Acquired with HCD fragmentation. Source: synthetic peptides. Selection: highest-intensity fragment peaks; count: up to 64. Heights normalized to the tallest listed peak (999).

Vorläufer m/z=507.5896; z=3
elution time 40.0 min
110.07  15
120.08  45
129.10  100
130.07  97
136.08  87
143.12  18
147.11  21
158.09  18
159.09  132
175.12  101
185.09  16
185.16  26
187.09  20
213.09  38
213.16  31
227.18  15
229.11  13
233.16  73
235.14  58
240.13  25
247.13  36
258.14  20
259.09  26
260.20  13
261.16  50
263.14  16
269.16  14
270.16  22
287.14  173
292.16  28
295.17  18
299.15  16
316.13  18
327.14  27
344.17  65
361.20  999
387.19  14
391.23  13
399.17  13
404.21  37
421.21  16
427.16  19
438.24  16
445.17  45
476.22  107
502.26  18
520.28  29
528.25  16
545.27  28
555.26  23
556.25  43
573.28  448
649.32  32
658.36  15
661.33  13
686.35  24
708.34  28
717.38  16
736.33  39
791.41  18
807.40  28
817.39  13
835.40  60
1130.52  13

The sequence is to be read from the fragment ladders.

Precursor m/z = 507.5896, charge = 3+, neutral mass = 1519.747 Da.

Beginning at water plus a proton (19.018), read the y ions from the C-terminus:
y1 175.12: +156.10 = R
y2 361.20: +186.08 = W
y3 476.22: +115.02 = D
y4 573.28: +97.06 = P
y? 1130.52: +557.24 = a gap, not read here
Mass difference, last y ion to MH+: 390.23 = a gap, not read here

We read the b series from the N-terminus, starting from a proton (1.007):
b2 263.14: +262.13 = a gap that fits V + Y (order open)
b3 391.23: +128.09 = K
b4 520.28: +129.05 = E
b5 649.32: +129.04 = E
b6 835.40: +186.08 = W

Between the cleavages of b 835.40 and y 573.28, by the precursor mass: 113.08 = L/I

From these steps alone: {262.13}KEEWLPDWR. L = Leu or Ile.

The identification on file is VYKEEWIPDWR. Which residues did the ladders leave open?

262.13 = VY (calculated 262.132)
The peptide's calculated mass is 1519.746 Da.

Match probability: 99%
Peak identities:
136.08 → Y immonium
158.09 → y1-17
159.09 → W immonium
175.12 → y1
185.09 → internal PD-28
213.09 → internal PD
235.14 → a2
259.09 → internal EE
263.14 → b2
287.14 → y4^2+
292.16 → internal YK
316.13 → internal EW
344.17 → y2-17
361.20 → y2
387.19 → internal KEE
391.23 → b3
399.17 → internal PDW
421.21 → internal YKE
427.16 → internal EEW-18
445.17 → internal EEW
476.22 → y3
502.26 → b4-18
520.28 → b4
555.26 → y4-18
556.25 → y4-17
573.28 → y4
649.32 → b5
807.40 → a6
817.39 → b6-18
835.40 → b6
1130.52 → y8